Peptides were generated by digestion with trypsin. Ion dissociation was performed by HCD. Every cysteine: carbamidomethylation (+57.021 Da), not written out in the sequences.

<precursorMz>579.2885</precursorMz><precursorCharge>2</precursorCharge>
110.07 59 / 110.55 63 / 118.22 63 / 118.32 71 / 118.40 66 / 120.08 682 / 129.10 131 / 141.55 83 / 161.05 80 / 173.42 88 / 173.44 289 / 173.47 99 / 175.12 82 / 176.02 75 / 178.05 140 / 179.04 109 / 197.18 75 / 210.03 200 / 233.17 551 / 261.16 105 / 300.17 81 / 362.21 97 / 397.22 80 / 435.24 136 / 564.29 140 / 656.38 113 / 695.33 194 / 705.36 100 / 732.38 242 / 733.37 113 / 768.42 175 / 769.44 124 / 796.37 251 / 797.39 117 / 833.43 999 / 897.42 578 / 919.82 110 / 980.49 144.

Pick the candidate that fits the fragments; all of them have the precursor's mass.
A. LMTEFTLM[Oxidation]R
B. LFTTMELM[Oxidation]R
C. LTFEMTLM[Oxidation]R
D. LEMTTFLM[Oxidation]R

Answer: B

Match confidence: 0.99
Annotated peaks: 120.08 = imm F | 175.12 = y(1) | 233.17 = a(2) | 261.16 = b(2) | 362.21 = b(3) | 435.24 = y(3) | 564.29 = y(4) | 695.33 = y(5) | 732.38 = y(6)-CH4SO | 796.37 = y(6) | 833.43 = y(7)-CH4SO | 897.42 = y(7)